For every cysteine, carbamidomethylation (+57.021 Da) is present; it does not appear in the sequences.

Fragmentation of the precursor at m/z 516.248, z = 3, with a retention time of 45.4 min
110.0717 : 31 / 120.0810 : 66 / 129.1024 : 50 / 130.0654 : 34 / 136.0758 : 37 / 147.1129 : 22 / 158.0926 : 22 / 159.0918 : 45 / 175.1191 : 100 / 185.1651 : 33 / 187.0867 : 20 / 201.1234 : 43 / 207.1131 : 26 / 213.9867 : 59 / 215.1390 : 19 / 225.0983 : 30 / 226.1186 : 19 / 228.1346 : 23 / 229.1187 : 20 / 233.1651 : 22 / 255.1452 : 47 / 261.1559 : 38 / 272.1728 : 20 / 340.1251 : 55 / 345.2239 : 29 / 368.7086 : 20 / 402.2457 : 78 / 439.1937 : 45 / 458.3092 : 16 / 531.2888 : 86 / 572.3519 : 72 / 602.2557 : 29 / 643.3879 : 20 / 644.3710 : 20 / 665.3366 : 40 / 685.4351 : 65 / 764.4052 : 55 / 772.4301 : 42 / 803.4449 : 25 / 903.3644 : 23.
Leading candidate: SHDVYWDIEGAVR
Assignment confidence: 99%
Formula: C69H99N19O22
Matched intensity: 46%
Backbone bonds with an ion: 9 of 12
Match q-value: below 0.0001
Organism: Homo sapiens
Order not fixed by the main ion series: S1-H2, W6-D7, A11-V12
Matched peaks:
imm. H	110.0717
imm. Y	136.0758
y1-NH3	158.0926
imm. W	159.0918
y1	175.1191
int(DI-CO)	201.1234
b2	225.0983
int(GAV)	228.1346
int(DI)	229.1187
b3	340.1251
y3	345.2239
y4	402.2457
b4	439.1937
y5	531.2888
b5	602.2557
y6	644.3710
b7	903.3644
Apparently also in the isolation window: VVQHSNVVINLIGR [z=3] - y4 458.3092, y5 572.3519, b6 665.3366, y6 685.4351, b7 764.4052

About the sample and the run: Conditions of this sample: material: SDS-PAGE gel band of immunoprecipitate; treatment: immunoprecipitation with monoclonal antibody; extract: antibody pull-down, in-gel digest. Proteins were digested with trypsin. Dissociation method: HCD.